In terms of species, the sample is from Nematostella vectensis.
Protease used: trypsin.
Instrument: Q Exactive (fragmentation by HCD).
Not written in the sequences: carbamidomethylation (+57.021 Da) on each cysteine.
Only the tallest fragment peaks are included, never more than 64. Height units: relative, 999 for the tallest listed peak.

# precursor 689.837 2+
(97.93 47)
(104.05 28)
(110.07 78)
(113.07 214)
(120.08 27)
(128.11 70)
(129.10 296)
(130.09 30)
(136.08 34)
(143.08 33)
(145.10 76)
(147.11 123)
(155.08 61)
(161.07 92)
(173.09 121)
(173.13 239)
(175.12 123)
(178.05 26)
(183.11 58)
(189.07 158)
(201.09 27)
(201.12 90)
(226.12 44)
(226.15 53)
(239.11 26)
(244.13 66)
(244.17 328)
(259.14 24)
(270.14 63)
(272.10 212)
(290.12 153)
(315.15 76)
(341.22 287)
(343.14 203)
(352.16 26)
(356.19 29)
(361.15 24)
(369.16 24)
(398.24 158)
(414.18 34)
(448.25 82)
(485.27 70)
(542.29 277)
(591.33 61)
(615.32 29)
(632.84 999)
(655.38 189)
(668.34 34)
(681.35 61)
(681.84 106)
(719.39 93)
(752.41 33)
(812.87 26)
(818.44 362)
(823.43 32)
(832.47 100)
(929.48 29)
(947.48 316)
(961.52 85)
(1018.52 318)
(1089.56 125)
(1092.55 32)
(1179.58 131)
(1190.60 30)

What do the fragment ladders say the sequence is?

Neutral mass 1377.659 Da (precursor m/z 689.837, 2+).

For the y series, read from the C-terminus and start from water plus a proton (19.018):
y1 147.11: +128.09 = K
y2 244.17: +97.06 = P
y3 341.22: +97.05 = P
y4 398.24: +57.02 = G
y5 485.27: +87.03 = S
y6 542.29: +57.02 = G
y7 655.38: +113.09 = L/I
y8 818.44: +163.06 = Y
y9 947.48: +129.04 = E
y10 1018.52: +71.04 = A
y11 1089.56: +71.04 = A
y12 1190.60: +101.04 = T
From the end of the y ladder to the whole peptide (MH+): 188.07 = a gap, perhaps G + M, or S + T

Reading from the N-terminal end, the b series starts at a proton (1.007):
b2 189.07: +188.06 = a gap, perhaps G + M, or S + T
b3 290.12: +101.05 = T
b4 361.15: +71.03 = A

Result: [188.06]TAAEYLGSGPPK, incomplete where a mass is shown. L stands for leucine or isoleucine, which have the same mass.

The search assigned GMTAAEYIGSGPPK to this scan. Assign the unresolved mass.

GM accounts for the 188.06 gap (calc. 188.062).
Peptide mass: 1377.660 Da (calculated).

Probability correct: 0.99
Marked peaks: {"y1": 147.11, "y2": 244.17, "y3": 341.22, "y4": 398.24, "y5": 485.27, "y6": 542.29, "y7": 655.38, "y8": 818.44, "y9": 947.48, "y10": 1018.52, "y11": 1089.56, "y12": 1190.60, "b2": 189.07, "b3": 290.12, "b4": 361.15, "y1-H2O": 129.10, "y1-NH3": 130.09, "y2-H2O": 226.15, "b3-H2O": 272.10, "b4-H2O": 343.14, "b5-H2O": 414.18, "a2": 161.07, "int AA": 143.08, "int TA-CO": 145.10, "int GP": 155.08, "int TA": 173.09, "int AE": 201.09, "int TAA-H2O": 226.12, "int TAA": 244.13, "Imm-M": 104.05, "Imm-Y": 136.08}